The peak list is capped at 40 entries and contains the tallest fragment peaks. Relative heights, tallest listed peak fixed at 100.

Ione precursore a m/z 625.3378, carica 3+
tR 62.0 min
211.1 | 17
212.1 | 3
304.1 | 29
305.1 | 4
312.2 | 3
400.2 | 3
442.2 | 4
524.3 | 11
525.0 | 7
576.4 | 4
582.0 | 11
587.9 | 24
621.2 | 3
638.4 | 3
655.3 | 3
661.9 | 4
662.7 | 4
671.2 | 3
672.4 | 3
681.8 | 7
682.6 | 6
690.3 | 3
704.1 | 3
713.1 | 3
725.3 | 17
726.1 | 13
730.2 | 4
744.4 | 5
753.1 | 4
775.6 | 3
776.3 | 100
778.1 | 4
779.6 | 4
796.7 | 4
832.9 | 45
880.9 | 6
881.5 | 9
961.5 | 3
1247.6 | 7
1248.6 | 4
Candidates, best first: {"LPITSSLDIYVPRDER": 0.99}
Error: -1.6 ppm
Intensity explained: 70%
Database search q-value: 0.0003
Stretches of unproven order: I9-V11, P12-D14, E15-R16
Identified fragments:
| m/z | ion |
|---|---|
| 776.3 | y13^2+ |
| 832.9 | y14^2+ |
| 304.1 | y2 |
| 587.9 | y15^3+ |
| 211.1 | b2 |
| 725.3 | y12^2+ |
| 582.0 | y9^2+ |
| 524.3 | y8^2+ |
| 681.8 | y11^2+ |
| 880.9 | y15^2+ |
| 672.4 | y5 |
| 655.3 | y5-NH3 |
| 638.4 | y10^2+ |

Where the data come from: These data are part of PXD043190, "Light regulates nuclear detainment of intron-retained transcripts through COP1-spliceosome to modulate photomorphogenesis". Organism of origin: Arabidopsis thaliana. Recorded for this sample: genotype: DCS5 overexpression (YFP tag); treatment: immunoprecipitation bait DCS5 (YFP tag). For digestion, trypsin was used. Which instrument and fragmentation? Orbitrap Fusion and HCD. Expect fragment mass errors of up to 0.5 m/z.